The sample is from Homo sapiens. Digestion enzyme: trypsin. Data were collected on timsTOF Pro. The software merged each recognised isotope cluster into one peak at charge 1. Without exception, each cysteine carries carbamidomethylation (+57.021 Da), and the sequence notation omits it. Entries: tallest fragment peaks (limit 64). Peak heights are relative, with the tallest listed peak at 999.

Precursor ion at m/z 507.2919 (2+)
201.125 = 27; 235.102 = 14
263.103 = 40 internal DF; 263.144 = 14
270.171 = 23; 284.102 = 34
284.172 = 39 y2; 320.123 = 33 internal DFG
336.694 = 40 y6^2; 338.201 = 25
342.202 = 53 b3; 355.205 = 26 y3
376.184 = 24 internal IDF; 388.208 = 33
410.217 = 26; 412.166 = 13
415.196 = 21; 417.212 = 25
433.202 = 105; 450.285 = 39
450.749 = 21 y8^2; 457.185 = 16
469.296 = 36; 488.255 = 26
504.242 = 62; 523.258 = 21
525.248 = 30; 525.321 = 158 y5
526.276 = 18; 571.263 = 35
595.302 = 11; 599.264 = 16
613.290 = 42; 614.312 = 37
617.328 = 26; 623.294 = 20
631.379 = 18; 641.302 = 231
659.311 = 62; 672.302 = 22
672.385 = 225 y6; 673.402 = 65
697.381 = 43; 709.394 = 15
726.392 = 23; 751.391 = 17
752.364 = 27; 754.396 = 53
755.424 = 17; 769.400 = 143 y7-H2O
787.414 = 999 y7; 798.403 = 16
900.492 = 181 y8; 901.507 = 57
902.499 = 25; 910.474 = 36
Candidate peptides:
  LIDFGIAHK: 85%
  IIDFGLAHK: 10%
Modifications: none
Error: -1.3 ppm
Explained intensity: 57%
Bond coverage: 6 of 8
Order not fixed by the main ion series: G5-I6, H8-K9